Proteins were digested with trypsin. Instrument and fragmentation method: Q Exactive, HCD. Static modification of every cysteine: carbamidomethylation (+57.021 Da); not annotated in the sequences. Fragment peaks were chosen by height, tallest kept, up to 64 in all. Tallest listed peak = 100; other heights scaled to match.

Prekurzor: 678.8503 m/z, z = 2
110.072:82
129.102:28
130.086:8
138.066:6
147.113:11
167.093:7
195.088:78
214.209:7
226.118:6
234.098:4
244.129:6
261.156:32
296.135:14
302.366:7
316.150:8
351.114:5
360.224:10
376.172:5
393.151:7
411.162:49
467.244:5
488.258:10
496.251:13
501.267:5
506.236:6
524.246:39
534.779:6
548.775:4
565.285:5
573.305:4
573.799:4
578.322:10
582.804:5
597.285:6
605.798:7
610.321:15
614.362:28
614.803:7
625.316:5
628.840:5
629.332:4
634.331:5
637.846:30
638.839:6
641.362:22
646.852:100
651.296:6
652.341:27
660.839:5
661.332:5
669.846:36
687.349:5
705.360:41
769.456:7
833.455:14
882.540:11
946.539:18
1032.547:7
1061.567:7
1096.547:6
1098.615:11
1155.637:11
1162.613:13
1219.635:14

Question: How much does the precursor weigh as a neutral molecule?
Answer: The expression (m/z − 1.00728) × 2 evaluates to 1355.686 Da.

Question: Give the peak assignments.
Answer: immonium H at 110.072, y1-H2O+ at 129.102, y1-NH3+ at 130.086, y1+ at 147.113, a2+ at 167.093, b2+ at 195.088, y2-NH3+ at 244.129, y2+ at 261.156, b3+ at 296.135, y3+ at 360.224, b4-H2O+ at 393.151, b4+ at 411.162, a5+ at 496.251, b5-H2O+ at 506.236, b5+ at 524.246, b10++ at 548.775, y11-CH4SO++ at 578.322, b11-NH3++ at 597.285, b11++ at 605.798, y11++ at 610.321, b6-H2O+ at 634.331, y6-CH4SO+ at 641.362, prec-CH4SO++ at 646.852, b6+ at 652.341, prec-H2O++ at 669.846, y6-H2O+ at 687.349, y6+ at 705.360, y7-CH4SO+ at 769.456, y7+ at 833.455, y8-CH4SO+ at 882.540, y8+ at 946.539, b10-CH4SO+ at 1032.547, y9+ at 1061.567, b10+ at 1096.547, y10-CH4SO+ at 1098.615, y11-CH4SO+ at 1155.637, y10+ at 1162.613, y11+ at 1219.635

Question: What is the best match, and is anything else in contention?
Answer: HGTDIKPTM[Oxidation]VNK, 99%

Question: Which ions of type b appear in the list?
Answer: b2, b3, b4, b5, b6, b10 and b11.

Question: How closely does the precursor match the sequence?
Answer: The calculated m/z comes out at 678.8506, for an error of -0.5 ppm.

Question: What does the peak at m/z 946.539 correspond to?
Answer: The peak at m/z 946.539 comes from y8+, that is, the last 8 residues (IKPTMVNK), charge 1+.

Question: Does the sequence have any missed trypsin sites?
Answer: None were missed.